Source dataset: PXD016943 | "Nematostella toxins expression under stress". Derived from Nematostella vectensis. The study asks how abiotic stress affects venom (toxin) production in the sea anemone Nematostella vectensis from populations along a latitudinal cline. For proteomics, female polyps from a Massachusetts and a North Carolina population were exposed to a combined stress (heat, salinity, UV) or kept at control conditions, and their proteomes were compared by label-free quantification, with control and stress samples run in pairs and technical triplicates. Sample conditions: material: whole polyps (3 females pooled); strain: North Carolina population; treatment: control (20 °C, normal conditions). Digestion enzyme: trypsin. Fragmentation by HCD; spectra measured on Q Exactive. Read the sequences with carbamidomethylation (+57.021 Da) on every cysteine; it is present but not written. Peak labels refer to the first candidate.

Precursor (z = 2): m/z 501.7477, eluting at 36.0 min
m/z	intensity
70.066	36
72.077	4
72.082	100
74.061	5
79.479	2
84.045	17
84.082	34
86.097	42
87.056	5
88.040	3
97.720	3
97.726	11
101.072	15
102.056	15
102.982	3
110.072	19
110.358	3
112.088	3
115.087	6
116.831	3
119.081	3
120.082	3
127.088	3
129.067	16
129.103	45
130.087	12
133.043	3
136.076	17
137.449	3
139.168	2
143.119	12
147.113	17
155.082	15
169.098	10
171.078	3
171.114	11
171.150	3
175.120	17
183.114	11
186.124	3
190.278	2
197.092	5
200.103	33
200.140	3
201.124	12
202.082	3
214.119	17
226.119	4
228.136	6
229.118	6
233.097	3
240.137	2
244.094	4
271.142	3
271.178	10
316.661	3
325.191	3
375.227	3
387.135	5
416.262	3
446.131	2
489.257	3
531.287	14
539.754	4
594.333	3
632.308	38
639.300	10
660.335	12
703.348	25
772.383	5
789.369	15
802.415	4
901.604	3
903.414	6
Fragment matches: 175.120 (y1) | 416.262 (y3) | 531.287 (y4) | 660.335 (y5) | 789.369 (y6) | 903.414 (y7) | 214.119 (b2) | 271.178 (y2-NH3) | 197.092 (b2-NH3) | 186.124 (a2) | 72.082 (immonium V) | 84.045 (immonium E-H2O) | 86.097 (immonium L/I) | 87.056 (immonium N) | 88.040 (immonium D) | 101.072 (immonium Q) | 102.056 (immonium E) | 112.088 (immonium R-NH3)
Proposed peptide: VNEEDQLR [confident]
Formula: C40H67N13O17
Monoisotopic mass: 1001.4778 Da
Intensity explained: 37%
Bond coverage: 6 of 7
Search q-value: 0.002
Residues whose order the peaks leave open: Q6-L7